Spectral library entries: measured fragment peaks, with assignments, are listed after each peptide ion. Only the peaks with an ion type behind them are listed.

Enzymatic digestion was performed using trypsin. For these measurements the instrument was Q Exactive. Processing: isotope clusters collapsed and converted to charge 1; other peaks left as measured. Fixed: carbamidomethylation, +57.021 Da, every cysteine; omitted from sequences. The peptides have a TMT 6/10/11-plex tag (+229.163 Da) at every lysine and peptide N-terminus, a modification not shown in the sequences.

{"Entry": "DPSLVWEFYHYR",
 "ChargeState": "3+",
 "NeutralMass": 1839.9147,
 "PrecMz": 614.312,
 "peak_mz": [120.08, 136.08, 158.09, 159.09, 175.12, 201.12, 230.17, 273.13, 301.13, 316.13, 338.18, 345.20, 448.20, 458.21, 475.24, 501.29, 511.27, 529.28, 624.36, 638.30, 642.37, 713.44, 741.43, 785.37, 914.42, 927.51, 1083.47, 1100.49],
 "intensity": [29, 17, 9, 70, 48, 10, 100, 7, 17, 6, 14, 36, 9, 11, 16, 14, 20, 55, 9, 24, 84, 12, 47, 39, 31, 6, 11, 30],
 "label": ["F immonium", "Y immonium", "y1-17", "W immonium", "y1", "internal SL", "whole tag", "internal YH-28", "internal YH", "internal WE", "y2", "b1", "internal FYH", "y3-17", "y3", "a3", "b3-18", "b3", "b4-18", "y4", "b4", "a5", "b5", "y5", "y6", "b6", "y7-17", "y7"]}
How sure: 99%

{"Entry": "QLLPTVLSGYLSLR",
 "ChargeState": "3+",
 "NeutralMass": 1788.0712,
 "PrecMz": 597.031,
 "peak_mz": [136.08, 158.09, 171.11, 173.13, 175.12, 181.10, 183.11, 199.11, 201.12, 230.17, 271.18, 308.12, 317.19, 330.23, 358.21, 358.23, 375.23, 443.32, 471.31, 488.32, 556.40, 584.40, 651.38, 681.45, 708.40, 764.49, 782.50, 795.44, 863.56, 881.56, 908.52],
 "intensity": [39, 11, 7, 10, 37, 15, 5, 5, 9, 42, 5, 8, 5, 6, 6, 44, 8, 8, 85, 11, 9, 100, 10, 8, 25, 30, 25, 46, 6, 7, 22],
 "label": ["Y immonium", "y1-17", "internal PT-28", "internal TV-28", "y1", "internal PT-18", "internal TV-18", "internal PT", "internal TV", "whole tag", "y2-17", "internal SGY", "y5-18^2", "a1", "y3-17", "b1", "y3", "a2", "b2", "y4", "a3", "b3", "y5", "b4", "y6", "b5-18", "b5", "y7", "b6-18", "b6", "y8"]}
How sure: 99%

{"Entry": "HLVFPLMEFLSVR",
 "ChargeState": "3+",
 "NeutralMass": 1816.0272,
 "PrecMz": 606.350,
 "peak_mz": [120.08, 158.09, 159.11, 175.12, 183.15, 187.11, 211.14, 230.17, 233.10, 233.16, 240.66, 249.12, 261.09, 261.16, 274.19, 277.12, 339.23, 344.19, 361.22, 367.23, 374.17, 408.16, 452.32, 457.28, 471.23, 474.30, 480.31, 551.39, 579.38, 604.35, 621.37, 698.46, 726.45, 750.41, 823.50, 881.45, 994.54, 1091.59],
 "intensity": [74, 7, 7, 29, 27, 4, 16, 50, 3, 3, 6, 4, 13, 3, 3, 5, 11, 7, 9, 90, 3, 8, 9, 5, 4, 12, 100, 31, 82, 3, 34, 7, 59, 28, 6, 48, 18, 17],
 "label": ["F immonium", "y1-17", "internal SV-28", "y1", "internal PL-28", "internal SV", "internal PL", "whole tag", "internal ME-28", "internal FL-28", "b2^2", "internal EF-28", "internal ME", "internal FL", "y2", "internal EF", "a1", "y3-17", "y3", "b1", "internal LME", "internal MEF", "a2", "y4-17", "internal PLME", "y4", "b2", "a3", "b3", "y5-17", "y5", "a4", "b4", "y6", "b5", "y7", "y8", "y9"]}
How sure: 99%

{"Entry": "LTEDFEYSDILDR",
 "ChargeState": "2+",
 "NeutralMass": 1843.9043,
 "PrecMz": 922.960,
 "peak_mz": [120.08, 136.08, 158.09, 175.12, 230.17, 273.12, 315.26, 343.25, 444.30, 516.31, 688.37, 835.44, 964.48, 1157.55, 1329.60, 1844.90],
 "intensity": [34, 23, 6, 36, 100, 4, 9, 14, 3, 14, 12, 3, 8, 5, 5, 6],
 "label": ["F immonium", "Y immonium", "y1-17", "y1", "whole tag", "y2-17", "a1", "b1", "b2", "y4", "b4", "b5", "b6", "y9", "b9", "precursor"]}
How sure: 99%